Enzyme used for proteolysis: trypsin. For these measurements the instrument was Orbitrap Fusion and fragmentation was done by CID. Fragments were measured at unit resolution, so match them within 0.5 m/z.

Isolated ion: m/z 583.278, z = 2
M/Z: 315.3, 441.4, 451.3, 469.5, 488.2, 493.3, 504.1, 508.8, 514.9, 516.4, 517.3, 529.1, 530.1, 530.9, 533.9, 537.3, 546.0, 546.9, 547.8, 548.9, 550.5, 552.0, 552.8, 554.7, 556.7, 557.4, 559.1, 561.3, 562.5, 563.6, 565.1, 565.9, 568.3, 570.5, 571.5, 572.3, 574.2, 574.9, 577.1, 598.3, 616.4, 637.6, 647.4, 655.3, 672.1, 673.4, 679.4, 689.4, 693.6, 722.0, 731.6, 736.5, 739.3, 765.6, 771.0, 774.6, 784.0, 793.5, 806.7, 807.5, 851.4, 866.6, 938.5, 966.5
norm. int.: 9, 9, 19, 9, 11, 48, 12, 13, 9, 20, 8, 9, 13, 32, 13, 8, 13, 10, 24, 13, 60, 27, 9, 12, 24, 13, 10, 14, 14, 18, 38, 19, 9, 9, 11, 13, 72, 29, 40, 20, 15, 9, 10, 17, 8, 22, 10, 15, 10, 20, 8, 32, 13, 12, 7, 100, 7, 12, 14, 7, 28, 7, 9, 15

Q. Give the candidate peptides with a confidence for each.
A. GGLSDGEGPPGGR(+10), secure

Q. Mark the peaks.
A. {"574.2": "precursor-H2O++", "550.5": "y(6)", "493.3": "y(5)", "736.5": "y(8)", "851.4": "y(9)", "673.4": "b(8)", "598.3": "b(7)-H2O", "655.3": "b(8)-H2O", "616.4": "b(7)", "679.4": "y(7)", "938.5": "y(10)", "315.3": "b(4)"}